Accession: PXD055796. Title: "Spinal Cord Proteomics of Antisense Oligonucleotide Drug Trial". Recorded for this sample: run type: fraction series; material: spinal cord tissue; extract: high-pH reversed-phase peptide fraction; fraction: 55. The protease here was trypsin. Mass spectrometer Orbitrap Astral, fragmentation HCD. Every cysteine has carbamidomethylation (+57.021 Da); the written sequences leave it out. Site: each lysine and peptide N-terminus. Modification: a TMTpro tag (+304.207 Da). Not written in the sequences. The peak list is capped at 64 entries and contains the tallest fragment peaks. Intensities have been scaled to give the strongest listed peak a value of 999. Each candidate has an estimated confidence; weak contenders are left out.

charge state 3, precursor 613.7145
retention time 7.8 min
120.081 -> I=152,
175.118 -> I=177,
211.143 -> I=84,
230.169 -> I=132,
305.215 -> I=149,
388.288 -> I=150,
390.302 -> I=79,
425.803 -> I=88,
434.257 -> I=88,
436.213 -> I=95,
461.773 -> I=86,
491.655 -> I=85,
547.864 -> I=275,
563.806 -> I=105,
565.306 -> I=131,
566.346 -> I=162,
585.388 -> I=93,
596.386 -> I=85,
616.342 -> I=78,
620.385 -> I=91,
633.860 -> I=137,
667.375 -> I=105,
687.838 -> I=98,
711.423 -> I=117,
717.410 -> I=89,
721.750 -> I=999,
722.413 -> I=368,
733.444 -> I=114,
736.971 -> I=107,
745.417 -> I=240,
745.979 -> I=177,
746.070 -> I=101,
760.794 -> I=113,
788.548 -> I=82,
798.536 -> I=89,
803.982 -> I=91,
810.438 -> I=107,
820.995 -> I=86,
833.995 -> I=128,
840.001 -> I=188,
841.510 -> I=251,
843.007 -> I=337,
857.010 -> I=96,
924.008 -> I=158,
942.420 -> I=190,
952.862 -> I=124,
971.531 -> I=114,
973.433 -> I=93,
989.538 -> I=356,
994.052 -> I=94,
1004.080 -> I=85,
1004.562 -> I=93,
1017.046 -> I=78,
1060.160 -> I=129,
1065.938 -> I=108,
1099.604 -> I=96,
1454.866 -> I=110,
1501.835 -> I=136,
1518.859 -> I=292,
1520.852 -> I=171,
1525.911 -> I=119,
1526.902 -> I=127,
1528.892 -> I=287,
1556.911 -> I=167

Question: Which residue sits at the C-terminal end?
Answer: R, arginine.

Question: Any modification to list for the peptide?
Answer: No reportable modification.

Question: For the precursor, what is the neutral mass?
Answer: The calculation (m/z − 1.00728) × 3 returns 1838.122 Da.

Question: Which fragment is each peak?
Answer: y1 +R 175.118 | y4 +SSS 436.213 | y7 +PLV 745.417 | y9 +PF 989.538 | y10^2+ +K 711.423 | b2^2+ +IK 425.803 | b4^2+ +PF 547.864 | b5^2+ +P 596.386 | b8^2+ +LVS 745.979 | y9-18 971.531 | b8-18^2+ 736.971 | a1 390.302 | immonium F 120.081 | cleaved tag 305.215

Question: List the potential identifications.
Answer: {"IKPFPLVSSSR": "99%"}

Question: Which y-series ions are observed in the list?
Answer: y1, y4, y7, y9 and y10.

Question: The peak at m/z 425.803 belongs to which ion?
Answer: The m/z 425.803 peak is b2^2+, meaning the first 2 residues (IK), charge 2+.

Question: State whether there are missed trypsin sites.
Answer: None were missed.